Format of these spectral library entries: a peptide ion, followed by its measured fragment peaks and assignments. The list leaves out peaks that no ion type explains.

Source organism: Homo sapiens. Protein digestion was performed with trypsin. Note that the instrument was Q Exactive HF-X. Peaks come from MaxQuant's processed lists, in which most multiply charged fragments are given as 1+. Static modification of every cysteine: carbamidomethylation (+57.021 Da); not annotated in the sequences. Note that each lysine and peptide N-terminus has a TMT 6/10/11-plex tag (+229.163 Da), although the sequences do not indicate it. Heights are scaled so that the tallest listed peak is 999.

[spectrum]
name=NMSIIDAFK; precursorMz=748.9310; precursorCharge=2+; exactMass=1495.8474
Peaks
  m=120.081 h=142 immonium F
  m=230.171 h=999 whole tag
  m=316.218 h=68 a1
  m=344.214 h=247 b1
  m=376.277 h=423 y1
  m=447.260 h=85 a2
  m=475.255 h=116 b2
  m=523.345 h=91 y2
  m=562.287 h=238 b3
  m=594.383 h=257 y3
  m=647.376 h=58 a4
  m=675.373 h=144 b4
  m=709.411 h=108 y4
  m=788.456 h=76 b5
  m=822.494 h=83 y5
  m=903.483 h=197 b6
  m=974.524 h=54 b7
  m=1022.612 h=51 y7
Confidence in the match: secure

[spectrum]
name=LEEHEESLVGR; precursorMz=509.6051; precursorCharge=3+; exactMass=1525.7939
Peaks
  m=102.055 h=122 immonium E
  m=110.072 h=999 immonium H
  m=112.087 h=77 immonium R-NH3
  m=158.093 h=171 y1-NH3
  m=175.119 h=416 y1
  m=201.124 h=52 internal SL
  m=215.114 h=65 y2-NH3
  m=230.171 h=532 whole tag
  m=232.141 h=80 y2
  m=267.110 h=44 internal EH
  m=314.183 h=46 y3-NH3
  m=315.260 h=52 a1
  m=331.210 h=90 y3
  m=343.255 h=112 b1
  m=444.297 h=84 y4
  m=472.295 h=451 b2
  m=531.326 h=214 y5
  m=573.346 h=183 a3
  m=601.341 h=594 b3
  m=642.358 h=50 y6-H2O
  m=660.369 h=206 y6
  m=710.405 h=227 a4
  m=738.400 h=338 b4
  m=771.401 h=40 y7-H2O
  m=789.412 h=154 y7
  m=867.443 h=105 b5
  m=926.472 h=37 y8
  m=996.487 h=43 b6
  m=1065.508 h=75 b7-H2O
  m=1083.518 h=37 b7
Confidence in the match: secure

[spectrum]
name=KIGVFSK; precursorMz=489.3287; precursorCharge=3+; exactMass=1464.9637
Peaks
  m=120.081 h=102 immonium F
  m=230.171 h=999 whole tag
  m=376.277 h=316 y1
  m=428.805 h=114 b4++
  m=429.303 h=120 b4++ isotope
  m=463.309 h=225 y2
  m=559.435 h=331 a1
  m=587.430 h=271 b1
  m=610.378 h=289 y3
  m=672.519 h=219 a2
  m=700.514 h=104 b2
  m=709.449 h=53 y4
  m=729.540 h=42 a3
  m=757.535 h=377 b3
  m=766.468 h=187 y5
  m=828.609 h=345 a4
  m=856.605 h=44 b4
  m=879.552 h=154 y6
  m=975.678 h=96 a5
  m=1003.672 h=109 b5
  m=1090.705 h=42 b6
Confidence in the match: secure

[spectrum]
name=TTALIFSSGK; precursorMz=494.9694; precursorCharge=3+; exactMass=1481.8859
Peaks
  m=120.081 h=910 immonium F
  m=147.077 h=29 internal SS-CO
  m=175.072 h=17 internal SS
  m=207.113 h=71 internal FS-CO
  m=217.098 h=37 internal FS-H2O
  m=230.171 h=345 whole tag
  m=235.108 h=27 internal FS
  m=331.219 h=53 b1
  m=376.277 h=331 y1
  m=414.255 h=17 b2-H2O
  m=432.267 h=135 b2
  m=433.298 h=390 y2
  m=475.309 h=111 a3
  m=485.294 h=48 b3-H2O
  m=502.322 h=27 y3-H2O
  m=503.304 h=766 b3
  m=520.331 h=373 y3
  m=588.394 h=140 a4
  m=589.353 h=34 y4-H2O
  m=607.363 h=343 y4
  m=616.389 h=999 b4
  m=701.478 h=42 a5
  m=729.473 h=293 b5
  m=736.422 h=32 y5-H2O
  m=754.432 h=121 y5
Confidence in the match: secure

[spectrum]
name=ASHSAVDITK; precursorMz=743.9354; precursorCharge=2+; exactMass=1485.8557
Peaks
  m=110.072 h=65 immonium H
  m=225.099 h=59 internal SH
  m=230.171 h=664 whole tag
  m=273.213 h=90 a1
  m=301.208 h=168 b1
  m=360.245 h=54 a2
  m=376.277 h=205 y1
  m=388.240 h=167 b2
  m=477.324 h=164 y2
  m=497.304 h=85 a3
  m=507.288 h=20 b3-H2O
  m=525.300 h=122 b3
  m=584.336 h=35 a4
  m=590.409 h=254 y3
  m=594.320 h=24 b4-H2O
  m=612.332 h=115 b4
  m=655.372 h=37 a5
  m=665.358 h=23 b5-H2O
  m=683.369 h=147 b5
  m=705.436 h=131 y4
  m=754.442 h=37 a6
  m=782.438 h=83 b6
  m=804.505 h=74 y5
  m=875.542 h=86 y6
  m=897.465 h=290 b7
  m=962.575 h=136 y7
  m=1010.550 h=54 b8
  m=1099.635 h=70 y8
  m=1111.597 h=20 b9
  m=1186.664 h=41 y9
  m=1486.866 h=999 precursor
Confidence in the match: secure

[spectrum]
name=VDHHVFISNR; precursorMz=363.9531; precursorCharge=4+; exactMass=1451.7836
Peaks
  m=110.072 h=999 immonium H
  m=112.087 h=30 immonium R-NH3
  m=120.081 h=566 immonium F
  m=158.093 h=71 y1-NH3
  m=175.119 h=226 y1
  m=202.083 h=43 internal SN
  m=209.140 h=37 internal HV-CO
  m=230.171 h=361 whole tag
  m=237.135 h=17 internal HV
  m=272.136 h=85 y2-NH3
  m=275.126 h=28 internal HH
  m=289.163 h=95 y2
  m=301.244 h=16 a1
  m=329.239 h=35 b1
  m=358.184 h=23 y3-H2O
  m=359.168 h=65 y3-NH3
  m=376.195 h=548 y3
  m=444.267 h=358 b2
  m=489.279 h=85 y4
  m=553.331 h=108 a3
  m=563.316 h=47 b3-H2O
  m=581.326 h=840 b3
  m=690.390 h=327 a4
  m=700.374 h=54 b4-H2O
  m=718.385 h=639 b4
  m=789.459 h=137 a5
  m=817.454 h=119 b5
  m=936.527 h=26 a6
  m=964.523 h=19 b6
Confidence in the match: secure